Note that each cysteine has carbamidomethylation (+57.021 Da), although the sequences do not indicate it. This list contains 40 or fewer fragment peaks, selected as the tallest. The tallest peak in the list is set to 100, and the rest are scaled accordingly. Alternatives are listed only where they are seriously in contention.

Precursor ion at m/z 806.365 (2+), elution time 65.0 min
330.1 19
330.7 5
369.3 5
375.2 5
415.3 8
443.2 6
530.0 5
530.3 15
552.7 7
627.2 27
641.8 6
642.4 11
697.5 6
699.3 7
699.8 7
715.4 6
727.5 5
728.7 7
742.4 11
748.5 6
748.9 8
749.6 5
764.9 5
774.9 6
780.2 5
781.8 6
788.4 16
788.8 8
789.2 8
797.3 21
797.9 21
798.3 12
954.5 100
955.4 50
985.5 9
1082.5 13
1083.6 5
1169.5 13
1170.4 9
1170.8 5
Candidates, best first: {"DVDLSKPDDYMASR": "99%"}
PTMs: none
Intensity explained: 67%
Cleavages seen: 8 of 13
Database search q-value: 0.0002
Source protein: Dipeptidase (AB1Y20_004380, A0AB34IZ61)
Location: 231-244
Stretches of unproven order: P7-D8, Y10-R14
Labelled peaks:
330.1 19 <b3>
330.7 5 <n/a>
369.3 5 <n/a>
375.2 5 <n/a>
415.3 8 <a4>
443.2 6 <b4>
530.0 5 <n/a>
530.3 15 <b5>
552.7 7 <n/a>
627.2 27 <y5>
641.8 6 <y11 2+>
642.4 11 <n/a>
697.5 6 <n/a>
699.3 7 <y12 2+>
699.8 7 <n/a>
715.4 6 <n/a>
727.5 5 <a7>
728.7 7 <n/a>
742.4 11 <y6>
748.5 6 <n/a>
748.9 8 <y13 2+>
749.6 5 <n/a>
764.9 5 <n/a>
774.9 6 <n/a>
780.2 5 <n/a>
781.8 6 <n/a>
788.4 16 <n/a>
788.8 8 <n/a>
789.2 8 <n/a>
797.3 21 <precursor-H2O 2+>
797.9 21 <n/a>
798.3 12 <n/a>
954.5 100 <y8>
955.4 50 <y8 iso1>
985.5 9 <b9>
1082.5 13 <y9>
1083.6 5 <y9 iso1>
1169.5 13 <y10>
1170.4 9 <y10 iso1>
1170.8 5 <n/a>

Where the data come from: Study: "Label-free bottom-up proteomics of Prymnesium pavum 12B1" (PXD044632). In terms of species, the sample is from Prymnesium parvum. Conditions of this sample: strain: 12B1; material: lyophilized cell pellet; extract: tryptic peptides (urea/SDS lysate). The sample was digested using trypsin. Run on Orbitrap Fusion, fragmented with CID. Fragments were measured at unit resolution, so match them within 0.5 m/z.